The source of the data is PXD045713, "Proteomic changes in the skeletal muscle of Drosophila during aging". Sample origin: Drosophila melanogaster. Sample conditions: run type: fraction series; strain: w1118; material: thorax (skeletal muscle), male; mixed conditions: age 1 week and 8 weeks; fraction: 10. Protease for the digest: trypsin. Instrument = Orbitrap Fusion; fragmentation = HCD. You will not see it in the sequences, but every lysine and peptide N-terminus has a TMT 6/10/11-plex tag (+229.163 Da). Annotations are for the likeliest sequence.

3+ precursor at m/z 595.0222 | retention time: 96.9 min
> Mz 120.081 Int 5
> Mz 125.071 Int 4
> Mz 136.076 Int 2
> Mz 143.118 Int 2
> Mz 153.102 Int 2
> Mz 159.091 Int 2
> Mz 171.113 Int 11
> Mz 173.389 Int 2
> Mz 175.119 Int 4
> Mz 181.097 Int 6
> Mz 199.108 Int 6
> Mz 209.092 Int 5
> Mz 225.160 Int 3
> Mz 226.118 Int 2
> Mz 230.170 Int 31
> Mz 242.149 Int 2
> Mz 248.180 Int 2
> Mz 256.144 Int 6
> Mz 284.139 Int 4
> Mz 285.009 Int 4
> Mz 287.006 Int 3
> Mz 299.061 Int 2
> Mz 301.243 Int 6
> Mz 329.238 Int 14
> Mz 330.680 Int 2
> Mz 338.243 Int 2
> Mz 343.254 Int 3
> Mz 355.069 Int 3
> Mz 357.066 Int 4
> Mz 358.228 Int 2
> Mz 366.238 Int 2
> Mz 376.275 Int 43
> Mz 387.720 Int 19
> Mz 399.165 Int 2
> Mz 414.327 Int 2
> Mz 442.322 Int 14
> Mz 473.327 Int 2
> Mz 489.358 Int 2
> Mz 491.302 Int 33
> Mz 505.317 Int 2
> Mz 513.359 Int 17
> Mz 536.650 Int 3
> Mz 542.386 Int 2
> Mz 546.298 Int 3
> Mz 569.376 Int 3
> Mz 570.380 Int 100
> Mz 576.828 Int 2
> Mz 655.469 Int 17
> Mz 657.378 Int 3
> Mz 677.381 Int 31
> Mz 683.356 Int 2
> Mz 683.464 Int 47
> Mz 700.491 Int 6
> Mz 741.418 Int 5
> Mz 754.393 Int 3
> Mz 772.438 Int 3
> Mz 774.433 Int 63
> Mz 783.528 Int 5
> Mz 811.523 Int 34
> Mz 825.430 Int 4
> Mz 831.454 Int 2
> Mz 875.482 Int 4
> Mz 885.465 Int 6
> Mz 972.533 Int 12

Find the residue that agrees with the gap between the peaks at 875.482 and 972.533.
Taking the difference yields 97.051, in agreement with proline (P), residue mass 97.053.

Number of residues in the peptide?
Peptide length = 12 residues.

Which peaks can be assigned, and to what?
- 376.275: y1 +K
- 491.302: y2 +D
- 677.381: y3 +W
- 774.433: y4 +P
- 387.720: y4++
- 875.482: y5 +T
- 972.533: y6 +P
- 329.238: b1 +V
- 442.322: b2 +L
- 513.359: b3 +A
- 570.380: b4 +G
- 683.464: b5 +I
- 811.523: b6 +Q
- 330.680: y3-NH3++
- 301.243: a1
- 414.327: a2
- 542.386: a4
- 655.469: a5
- 783.528: a6
- 143.118: internal-GI-CO
- 171.113: internal-GI
- 181.097: internal-PT-H2O
- 199.108: internal-PT
- 226.118: internal-QP
- 242.149: internal-IQ
- 256.144: internal-PW-CO
- 284.139: internal-PW
- 399.165: internal-PWD
- 159.091: W immonium
- 230.170: intact tag

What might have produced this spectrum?
VLAGIQPTPWDK, probability 99%

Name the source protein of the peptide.
Phosphatidylinositol 4-kinase alpha (Pi4KIIIalpha, Q9U1K8), residues 21 to 32 (shared; other genes: 1).

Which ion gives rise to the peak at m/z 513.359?
The ion observed at m/z 513.359 is b3. It represents the first 3 residues (VLA), charge 1+.